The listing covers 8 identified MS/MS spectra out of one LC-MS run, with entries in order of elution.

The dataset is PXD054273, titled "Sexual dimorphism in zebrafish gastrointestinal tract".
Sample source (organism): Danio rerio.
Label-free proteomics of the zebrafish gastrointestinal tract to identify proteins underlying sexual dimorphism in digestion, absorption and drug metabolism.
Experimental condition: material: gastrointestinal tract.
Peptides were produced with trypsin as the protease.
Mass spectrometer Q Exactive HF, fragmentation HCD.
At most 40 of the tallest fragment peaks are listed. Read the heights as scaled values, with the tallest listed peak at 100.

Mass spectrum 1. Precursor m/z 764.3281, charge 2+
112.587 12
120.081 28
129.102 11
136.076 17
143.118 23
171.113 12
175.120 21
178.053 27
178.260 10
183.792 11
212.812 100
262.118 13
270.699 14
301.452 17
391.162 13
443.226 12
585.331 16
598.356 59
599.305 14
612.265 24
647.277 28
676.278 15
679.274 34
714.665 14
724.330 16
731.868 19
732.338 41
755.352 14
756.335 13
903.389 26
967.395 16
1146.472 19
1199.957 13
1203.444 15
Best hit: AVFNEYQHM(ox)C(cam)GR
Estimated probability: 90%
Formula: C64H94N20O20S2
Bonds covered: 4 of 11
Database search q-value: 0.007
Annotated peaks:
120.081  imm. F
136.076  imm. Y
143.118  a2
171.113  b2
175.120  y1
391.162  int. FNE
612.265  y5-CH4SO
647.277  y10-CH4SO^2
679.274  y10^2
724.330  b6
903.389  y7-CH4SO
967.395  y7
1146.472  y9-CH4SO

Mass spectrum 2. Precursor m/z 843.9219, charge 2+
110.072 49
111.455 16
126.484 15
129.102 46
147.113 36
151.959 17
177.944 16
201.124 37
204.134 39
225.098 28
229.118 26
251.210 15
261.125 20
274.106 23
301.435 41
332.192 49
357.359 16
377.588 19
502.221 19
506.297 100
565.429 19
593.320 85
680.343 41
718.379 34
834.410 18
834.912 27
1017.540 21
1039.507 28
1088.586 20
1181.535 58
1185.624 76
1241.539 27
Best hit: DLTGDPAGNKPDPYVK
Estimated probability: 90%
Formula: C74H115N19O26
Bonds covered: 7 of 15
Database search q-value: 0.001
Annotated peaks:
129.102  y1-H2O
147.113  y1
201.124  a2
229.118  b2
261.125  int. PY
274.106  int. TGD
502.221  b5
506.297  y4
593.320  y11^2
718.379  y6
834.912  parent-H2O^2
1017.540  y9
1088.586  y10
1181.535  b12
1185.624  y11

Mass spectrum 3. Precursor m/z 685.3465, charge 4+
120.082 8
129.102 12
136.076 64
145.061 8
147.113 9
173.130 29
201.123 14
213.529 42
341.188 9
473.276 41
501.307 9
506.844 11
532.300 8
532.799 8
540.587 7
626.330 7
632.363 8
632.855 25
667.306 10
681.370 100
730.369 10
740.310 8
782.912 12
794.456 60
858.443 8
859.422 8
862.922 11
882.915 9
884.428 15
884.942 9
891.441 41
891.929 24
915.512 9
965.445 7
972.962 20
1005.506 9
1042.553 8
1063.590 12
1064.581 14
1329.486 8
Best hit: IRPAAGDIYGC(cam)TVNHAALQEQPQTK
Estimated probability: 90%
Formula: C117H188N36O38S
Bonds covered: 11 of 24
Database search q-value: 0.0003
Annotated peaks:
129.102  y1-H2O
136.076  imm. Y
147.113  y1
173.130  int. TV-CO
201.123  int. TV
341.188  b7^2
473.276  y4
681.370  b7
730.369  y6
782.912  y14^2
794.456  b8
858.443  y7
862.922  y15^2
882.915  y16-NH3^2
884.428  b17^2
891.441  y16^2
972.962  y17^2
1042.553  y9

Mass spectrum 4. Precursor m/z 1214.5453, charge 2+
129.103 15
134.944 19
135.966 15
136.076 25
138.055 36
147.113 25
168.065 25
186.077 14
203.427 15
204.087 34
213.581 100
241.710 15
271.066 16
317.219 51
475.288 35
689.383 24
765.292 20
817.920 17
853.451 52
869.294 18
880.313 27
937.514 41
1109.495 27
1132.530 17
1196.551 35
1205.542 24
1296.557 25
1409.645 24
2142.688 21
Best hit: ATNSEKDC(cam)ILSC(cam)C(cam)AEDVSAGLK
Estimated probability: 90%
Formula: C96H162N28O39S3
Bonds covered: 6 of 21
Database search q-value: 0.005
Annotated peaks:
129.103  y1-H2O
147.113  y1
317.219  y3
475.288  y5
689.383  y7
1132.530  b10
1205.542  parent-H2O^2
1296.557  y12
1409.645  y13

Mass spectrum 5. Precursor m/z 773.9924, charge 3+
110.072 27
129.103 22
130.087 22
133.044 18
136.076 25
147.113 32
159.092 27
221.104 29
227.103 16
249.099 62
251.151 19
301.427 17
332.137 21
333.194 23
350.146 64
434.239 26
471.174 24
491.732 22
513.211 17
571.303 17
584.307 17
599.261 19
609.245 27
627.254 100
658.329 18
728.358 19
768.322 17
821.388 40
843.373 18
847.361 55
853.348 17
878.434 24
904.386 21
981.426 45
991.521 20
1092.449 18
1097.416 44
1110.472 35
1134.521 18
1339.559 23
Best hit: (pyro)-QHTYNPEEDLEC(cam)YSHTWK
Estimated probability: 99%
Formula: C102H138N26O35S
Bonds covered: 14 of 17
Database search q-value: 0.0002
Annotated peaks:
110.072  imm. H
129.103  y1-H2O
130.087  y1-NH3
133.044  imm. C(cam)
136.076  imm. Y
147.113  y1
159.092  imm. W
221.104  a2
227.103  int. PE
249.099  b2
332.137  b3-H2O
333.194  y2
350.146  b3
434.239  y3
471.174  int. PEED
513.211  b4
571.303  y4
599.261  a5
609.245  b5-H2O
627.254  b5
658.329  y5
768.322  parent-NH3^3
821.388  y6
847.361  y13^2
853.348  b7
904.386  y14^2
981.426  y7
1092.449  y8-H2O
1097.416  b9
1110.472  y8
1339.559  b11

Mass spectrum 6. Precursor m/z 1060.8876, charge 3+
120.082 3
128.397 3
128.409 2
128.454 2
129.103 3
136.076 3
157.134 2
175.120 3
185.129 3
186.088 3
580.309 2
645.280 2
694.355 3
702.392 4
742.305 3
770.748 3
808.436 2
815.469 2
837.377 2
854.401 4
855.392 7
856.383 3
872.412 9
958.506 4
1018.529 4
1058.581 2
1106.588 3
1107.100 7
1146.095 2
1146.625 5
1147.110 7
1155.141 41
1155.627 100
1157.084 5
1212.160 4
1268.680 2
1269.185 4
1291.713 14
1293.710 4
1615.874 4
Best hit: GQDSSGINIPPSIANNPNIPHEIISALQAGR
Estimated probability: 90%
Formula: C136H222N42O46
Bonds covered: 9 of 30
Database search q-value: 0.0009
Annotated peaks:
175.120  y1
186.088  b2
580.309  int. PPSIAN
645.280  b7
702.392  y7
742.305  b8-NH3
808.436  y15^2
815.469  y8
854.401  b9-H2O
855.392  b9-NH3
872.412  b9
1106.588  y21^2
1146.095  y22-H2O^2
1146.625  y22-NH3^2
1155.141  y22^2
1268.680  y24^2
1269.185  y24^2+i
1291.713  y12
1615.874  y15

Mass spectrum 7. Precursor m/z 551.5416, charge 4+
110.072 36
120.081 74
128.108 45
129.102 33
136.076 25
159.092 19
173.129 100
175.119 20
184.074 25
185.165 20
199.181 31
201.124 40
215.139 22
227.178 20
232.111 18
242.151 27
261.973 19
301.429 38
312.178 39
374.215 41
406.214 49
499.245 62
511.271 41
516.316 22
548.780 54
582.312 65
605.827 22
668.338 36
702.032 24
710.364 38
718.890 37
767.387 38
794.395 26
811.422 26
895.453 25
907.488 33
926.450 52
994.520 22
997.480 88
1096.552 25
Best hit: VTC(cam)VGHIVGAIVADTQAHAQR
Estimated probability: 99%
Formula: C93H155N31O29S
Bonds covered: 13 of 20
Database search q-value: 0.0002
Annotated peaks:
110.072  imm. H
173.129  a2
175.119  y1
201.124  b2
242.151  int. GAI
374.215  y3
406.214  y7^2
499.245  y9^2
511.271  y4
548.780  y10^2
582.312  y5
668.338  y19^3
702.032  y20^3
710.364  y6
718.890  y14^2
767.387  b7
794.395  y7-NH3
811.422  y7
926.450  y8
994.520  b10
997.480  y9
1096.552  y10

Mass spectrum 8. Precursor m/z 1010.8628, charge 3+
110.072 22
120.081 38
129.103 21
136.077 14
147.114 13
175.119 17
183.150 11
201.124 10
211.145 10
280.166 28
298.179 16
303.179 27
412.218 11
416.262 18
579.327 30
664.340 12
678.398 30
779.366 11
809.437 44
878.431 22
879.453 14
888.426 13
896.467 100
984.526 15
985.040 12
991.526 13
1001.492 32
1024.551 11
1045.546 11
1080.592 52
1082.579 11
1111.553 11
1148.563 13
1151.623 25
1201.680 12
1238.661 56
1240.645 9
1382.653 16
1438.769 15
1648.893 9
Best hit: ALSASSAEGNIFFSPLSISAALSMVYLGAR
Estimated probability: 90%
Formula: C136H216N34O42S
Bonds covered: 14 of 29
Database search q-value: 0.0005
Annotated peaks:
120.081  imm. F
136.077  imm. Y
175.119  y1
183.150  int. PL-CO
201.124  int. LS
211.145  int. PL
280.166  int. SPL-H2O
298.179  int. SPL
303.179  y3
412.218  b5-H2O
416.262  y4
579.327  y5
678.398  y6
809.437  y7
896.467  y8
1001.492  b11
1080.592  y10
1148.563  b12
1151.623  y11
1238.661  y12
1382.653  b14
1438.769  y14